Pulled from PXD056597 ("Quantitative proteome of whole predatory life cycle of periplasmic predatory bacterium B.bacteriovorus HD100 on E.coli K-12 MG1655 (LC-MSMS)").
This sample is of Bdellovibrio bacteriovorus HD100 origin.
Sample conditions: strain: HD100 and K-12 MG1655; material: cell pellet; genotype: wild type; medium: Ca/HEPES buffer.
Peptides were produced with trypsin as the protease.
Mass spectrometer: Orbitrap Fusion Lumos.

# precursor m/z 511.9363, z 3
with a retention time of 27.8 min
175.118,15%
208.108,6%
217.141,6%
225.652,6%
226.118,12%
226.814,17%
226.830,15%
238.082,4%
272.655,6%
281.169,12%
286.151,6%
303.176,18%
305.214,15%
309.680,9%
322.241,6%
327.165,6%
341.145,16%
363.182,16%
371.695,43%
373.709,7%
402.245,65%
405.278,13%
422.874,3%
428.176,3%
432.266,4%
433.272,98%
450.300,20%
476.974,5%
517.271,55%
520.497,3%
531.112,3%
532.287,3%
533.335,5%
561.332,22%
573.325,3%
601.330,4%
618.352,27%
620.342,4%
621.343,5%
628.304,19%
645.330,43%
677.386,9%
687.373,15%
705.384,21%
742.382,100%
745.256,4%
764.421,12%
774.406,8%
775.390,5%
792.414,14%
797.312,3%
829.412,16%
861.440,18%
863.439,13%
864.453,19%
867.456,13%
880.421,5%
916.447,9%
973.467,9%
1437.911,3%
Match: (tmtpro)-QQGSSPQDVGAR
Confidence: firm, 99%
Molecular formula: C56[13C]7H105N19[15N]2O23
Mass error: +0.2 ppm
Matched intensity: 76%
Backbone bonds with an ion: 10 of 11
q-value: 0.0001
Protein match: Putative xanthine dehydrogenase accessory factor (XdhC, Q6MJY1)
Location: 28-39
Taxon: Bdellovibrio bacteriovorus
Annotated peaks: 742.38 -> y7; 433.27 -> b1; 402.25 -> y4; 517.27 -> y5; 371.70 -> y7++; 645.33 -> y6; 618.35 -> b3; 561.33 -> b2; 705.38 -> b4; 628.30 -> y6-NH3; 303.18 -> y3; 341.15 -> PQD internal; 363.18 -> y7-NH3++; 829.41 -> y8; 687.37 -> b4-H2O; 305.21 -> cleaved tag; 175.12 -> y1; 792.41 -> b5; 405.28 -> a1; 764.42 -> a5; 226.12 -> PQ internal; 916.45 -> y9; 677.39 -> a4; 973.47 -> y10; 774.41 -> b5-H2O; 286.15 -> y3-NH3; 533.34 -> a2; 775.39 -> b5-NH3; 601.33 -> b3-NH3; 428.18 -> SPQD internal